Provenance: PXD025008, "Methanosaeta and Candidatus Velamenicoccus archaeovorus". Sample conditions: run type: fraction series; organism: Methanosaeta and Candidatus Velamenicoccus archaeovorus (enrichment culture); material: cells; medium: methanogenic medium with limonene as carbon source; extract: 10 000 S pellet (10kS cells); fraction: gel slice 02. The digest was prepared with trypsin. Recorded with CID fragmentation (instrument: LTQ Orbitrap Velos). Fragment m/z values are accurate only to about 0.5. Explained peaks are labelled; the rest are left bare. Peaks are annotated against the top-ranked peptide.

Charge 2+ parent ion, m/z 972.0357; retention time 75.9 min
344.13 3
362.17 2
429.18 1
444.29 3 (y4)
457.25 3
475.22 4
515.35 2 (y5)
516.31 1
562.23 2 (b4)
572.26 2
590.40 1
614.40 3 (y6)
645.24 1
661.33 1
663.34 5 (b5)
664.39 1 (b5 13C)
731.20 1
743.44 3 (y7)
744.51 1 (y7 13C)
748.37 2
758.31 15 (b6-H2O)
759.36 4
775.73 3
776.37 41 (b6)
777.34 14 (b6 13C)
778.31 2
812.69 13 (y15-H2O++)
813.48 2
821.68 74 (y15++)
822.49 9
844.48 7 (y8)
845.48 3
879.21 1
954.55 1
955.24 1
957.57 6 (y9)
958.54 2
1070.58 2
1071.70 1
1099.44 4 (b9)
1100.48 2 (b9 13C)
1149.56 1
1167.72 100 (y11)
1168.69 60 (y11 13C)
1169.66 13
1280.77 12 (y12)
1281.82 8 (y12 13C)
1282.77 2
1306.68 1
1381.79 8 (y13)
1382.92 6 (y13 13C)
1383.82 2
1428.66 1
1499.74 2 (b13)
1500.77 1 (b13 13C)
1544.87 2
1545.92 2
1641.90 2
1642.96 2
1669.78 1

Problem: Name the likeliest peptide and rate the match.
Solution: WDPYTLPILTEVAGIVR (99%)

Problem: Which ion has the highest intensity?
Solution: Ion: y11. m/z: 1167.72. Corresponds to the last 11 residues (PILTEVAGIVR), charge 1+.

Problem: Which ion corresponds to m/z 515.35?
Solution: You are looking at y5 at m/z 515.35, which corresponds to the last 5 residues (AGIVR), charge 1+.

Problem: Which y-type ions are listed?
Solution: y4, y5, y6, y7, y8, y9, y11, y12, y13 and y15.

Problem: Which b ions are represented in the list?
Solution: b4, b5, b6, b9 and b13.